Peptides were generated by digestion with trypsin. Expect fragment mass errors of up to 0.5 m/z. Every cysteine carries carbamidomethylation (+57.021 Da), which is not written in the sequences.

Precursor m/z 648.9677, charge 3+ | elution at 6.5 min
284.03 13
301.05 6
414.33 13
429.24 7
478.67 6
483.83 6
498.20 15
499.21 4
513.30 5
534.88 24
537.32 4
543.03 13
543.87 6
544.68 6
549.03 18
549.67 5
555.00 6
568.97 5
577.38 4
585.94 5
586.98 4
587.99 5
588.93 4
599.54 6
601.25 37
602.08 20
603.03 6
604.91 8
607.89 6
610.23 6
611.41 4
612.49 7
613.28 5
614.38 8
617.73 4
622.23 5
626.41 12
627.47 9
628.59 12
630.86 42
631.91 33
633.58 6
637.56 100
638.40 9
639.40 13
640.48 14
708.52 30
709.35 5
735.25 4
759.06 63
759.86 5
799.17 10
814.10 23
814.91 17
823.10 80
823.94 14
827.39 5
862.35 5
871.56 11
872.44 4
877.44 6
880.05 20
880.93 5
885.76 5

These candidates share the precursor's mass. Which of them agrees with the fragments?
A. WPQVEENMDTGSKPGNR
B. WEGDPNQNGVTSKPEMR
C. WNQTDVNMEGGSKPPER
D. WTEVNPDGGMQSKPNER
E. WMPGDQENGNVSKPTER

Result: C, WNQTDVNMEGGSKPPER. Matched b and y ions per candidate: 5 for A, 4 for B, 14 for C, 4 for D and 4 for E.

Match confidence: firm, 99%
Fragment ions: 823.10 [y15(2+)] | 759.06 [y14(2+)] | 601.25 [y11(2+)] | 708.52 [y13(2+)] | 814.10 [y15-H2O(2+)] | 880.05 [y16(2+)] | 549.03 [y15(3+)] | 498.20 [y4] | 284.03 [b2-NH3] | 414.33 [y8(2+)] | 626.41 [y5] | 429.24 [b3] | 301.05 [b2] | 827.39 [y8] | 499.21 [y4 isotope]